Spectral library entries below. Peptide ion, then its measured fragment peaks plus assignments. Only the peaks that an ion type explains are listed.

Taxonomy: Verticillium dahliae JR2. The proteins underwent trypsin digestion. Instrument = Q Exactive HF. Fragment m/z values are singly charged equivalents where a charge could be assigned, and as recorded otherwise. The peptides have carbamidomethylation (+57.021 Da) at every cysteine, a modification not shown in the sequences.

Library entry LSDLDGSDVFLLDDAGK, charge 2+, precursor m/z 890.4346
    1351.638,49 y13
    1333.619,3 y13-H2O
    1236.609,51 y12
    1179.596,9 y11
    1092.555,22 y10
    977.540,13 y9
    878.462,58 y8
    803.348,2 b8
    731.395,44 y7
    618.309,59 y6
    600.299,2 y6-H2O
    544.262,8 b5
    526.255,5 b5-H2O
    505.225,57 y5
    489.271,4 y9++
    488.196,10 y5-NH3
    475.257,4 internal DVFL
    431.179,21 internal SDLD
    429.235,4 b4
    401.238,13 a4
    390.198,27 y4
    375.115,6 internal DGSD
    373.172,5 y4-NH3
    362.169,5 internal DVF
    359.158,4 internal GSDV
    344.145,16 internal DLD
    316.150,100 b3
    298.140,58 b3-H2O
    286.140,5 internal LDG
    275.171,27 y3
    261.159,5 internal FL
    233.163,3 internal FL-CO
    229.119,24 internal DL
    204.135,21 y2
    203.067,10 internal SD
    201.123,49 b2
    187.108,3 y2-NH3
    186.124,6 y2-H2O
    183.113,17 b2-H2O
    173.129,19 a2
    147.113,9 y1
    130.087,4 y1-NH3
    129.102,11 y1-H2O
Estimated confidence: near certain, 99%

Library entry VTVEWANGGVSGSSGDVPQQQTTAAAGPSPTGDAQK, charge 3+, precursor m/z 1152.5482
    1853.897,21 y19
    1835.878,5 y19-H2O
    1602.734,4 b17
    1585.716,6 b17-NH3
    1500.706,4 y16
    1485.667,4 b16-H2O
    1372.662,8 y15
    1271.623,10 y14
    1170.569,13 y13
    1099.537,43 y12
    1082.519,4 b11-H2O
    1028.499,52 y11
    1013.499,7 b10
    1010.482,3 y11-H2O
    996.494,4 b10-NH3
    995.486,3 b10-H2O
    957.463,100 y10
    939.443,6 y10-H2O
    914.432,5 b9
    900.442,46 y9
    896.419,3 b9-H2O
    803.380,5 y8
    783.369,3 b7-NH3
    716.357,37 y7
    686.344,4 b6
    668.343,6 b6-H2O
    615.310,4 b5
    583.280,11 internal PQQQT
    518.258,10 y5
    482.236,21 internal PQQQ
    429.237,5 b4
    371.155,4 internal PTGD
    354.177,24 internal PQQ
    346.208,9 y3
    282.181,5 b3-H2O
    258.146,3 y2-NH3
Estimated confidence: near certain, 99%

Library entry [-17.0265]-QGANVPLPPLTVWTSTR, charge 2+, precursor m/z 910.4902
    1367.767,100 y12
    1270.720,2 y11
    1157.632,90 y10
    1060.574,8 y9
    850.438,5 y7
    749.390,2 y6
    650.328,9 y5
    550.260,1 b6
    464.247,3 y4
    453.209,78 b5
    435.201,3 b5-H2O
    425.214,14 a5
    363.198,1 y3
    354.141,59 b4
    326.146,17 a4
    308.196,4 internal PLP
    240.098,6 b3
    212.103,5 a3
    211.145,6 internal PL
    197.130,1 internal VP
    186.087,8 internal AN
    183.149,11 internal PL-CO
    175.119,3 y1
    141.066,1 a2
Estimated confidence: near certain, 99%

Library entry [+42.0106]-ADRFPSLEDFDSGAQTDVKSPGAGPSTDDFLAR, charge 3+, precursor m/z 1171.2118
    3511.611,37 p
    2439.122,7 y24
    2191.970,4 b20-NH3
    2121.958,2 b19
    1993.876,16 b18
    1894.816,13 b17
    1833.889,1 y18
    1779.776,3 b16
    1732.845,2 y17
    1678.730,8 b15
    1617.821,11 y16
    1550.668,14 b14
    1518.750,19 y15
    1479.631,5 b13
    1422.616,6 b12
    1390.657,53 y14
    1373.629,2 y14-NH3
    1372.654,2 y14-H2O
    1335.584,26 b11
    1303.626,100 y13
    1285.604,3 y13-H2O
    1206.573,13 y12
    1149.551,7 y11
    1105.004,7 b20++
    1089.019,3 y22++
    1078.516,21 y10
    1073.491,23 b9
    1060.499,1 y10-H2O
    1021.494,12 y9
    958.463,14 b8
    924.435,2 y8
    837.409,2 y7
    829.421,10 b7
    736.362,2 y6
    731.317,2 b13-H2O++
    716.336,5 b6
    629.303,1 b5
    621.336,13 y5
    532.252,13 b4
    506.309,21 y4
    504.254,2 a4
    385.183,7 b3
    345.140,3 internal QTD
    327.128,2 internal QTD-H2O
    315.203,2 internal VKS
    313.151,2 internal SPGA
    283.140,2 internal PGAG
    246.156,2 y2
Estimated confidence: near certain, 99%

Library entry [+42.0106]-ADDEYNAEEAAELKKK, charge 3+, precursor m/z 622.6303
    1393.727,13 y12
    1230.674,16 y11
    1116.622,46 y10
    1045.594,39 y9
    916.544,60 y8
    898.546,5 y8-H2O
    787.507,51 y7
    716.469,30 y6
    645.433,8 y5
    558.818,8 y10++
    523.170,6 internal DDEY
    516.384,22 y4
    403.302,21 y3
    360.104,62 internal DDE
    349.150,11 internal YNA
    344.110,31 b3
    342.096,6 internal DDE-H2O
    330.130,6 internal AEE
    315.131,7 internal NAE
    293.113,7 internal EY
    278.113,43 internal YN
    275.209,35 y2
    265.119,21 internal EY-CO
    257.197,23 y2-H2O
    245.077,50 internal DE
    242.187,17 internal LK
    231.061,100 internal DD
    229.082,51 b2
    217.082,21 internal DE-CO
    203.067,59 internal DD-CO
    201.087,20 a2
    186.088,11 internal NA
    147.113,27 y1
    136.076,80 Y immonium
    130.087,22 y1-NH3
    129.103,73 y1-H2O
Estimated confidence: near certain, 99%